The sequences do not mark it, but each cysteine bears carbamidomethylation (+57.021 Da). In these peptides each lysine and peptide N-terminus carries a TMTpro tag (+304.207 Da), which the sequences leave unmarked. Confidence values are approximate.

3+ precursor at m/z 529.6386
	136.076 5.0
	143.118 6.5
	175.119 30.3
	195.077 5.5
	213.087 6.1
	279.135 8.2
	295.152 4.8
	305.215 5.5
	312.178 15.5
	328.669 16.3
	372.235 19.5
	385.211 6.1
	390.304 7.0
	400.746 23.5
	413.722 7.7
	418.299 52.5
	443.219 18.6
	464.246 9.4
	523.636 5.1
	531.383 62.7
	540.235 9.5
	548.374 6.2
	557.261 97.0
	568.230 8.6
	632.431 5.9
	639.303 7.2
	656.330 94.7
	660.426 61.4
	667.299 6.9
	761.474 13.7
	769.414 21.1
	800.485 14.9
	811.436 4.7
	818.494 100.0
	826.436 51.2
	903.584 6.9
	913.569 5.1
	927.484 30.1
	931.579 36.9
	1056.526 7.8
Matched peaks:
175.119: y1
279.135: y4 2+
295.152: y2-NH3
305.215: tag ion
312.178: y2
328.669: y5 2+
385.211: y6 2+
390.304: a1
413.722: y7 2+
418.299: b1
443.219: y3
464.246: y8 2+
523.636: p-H2O 3+
531.383: b2
540.235: y4-NH3
557.261: y4
632.431: a3
639.303: y5-NH3
656.330: y5
660.426: b3
761.474: b4
769.414: y6
800.485: b5-H2O
818.494: b5
826.436: y7
903.584: a6
913.569: b6-H2O
927.484: y8
931.579: b6
1056.526: y9
Peptide call: LLETGLVNMHR [99%]
Chemical formula: C63[13C]7H120N18[15N]2O19S | Theoretical neutral mass: 1585.8935 Da | Precursor error: +0.3 ppm | Backbone bonds with an ion: 10 of 10 | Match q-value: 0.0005 | Taxon: Mus musculus

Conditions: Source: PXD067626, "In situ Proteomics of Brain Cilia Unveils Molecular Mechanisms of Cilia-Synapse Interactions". The sample originates from Mus musculus. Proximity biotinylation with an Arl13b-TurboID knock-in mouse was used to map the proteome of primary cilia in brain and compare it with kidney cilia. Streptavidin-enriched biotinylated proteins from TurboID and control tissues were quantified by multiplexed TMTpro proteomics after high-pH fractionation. Enzyme: trypsin. For these spectra the fragmentation method was HCD.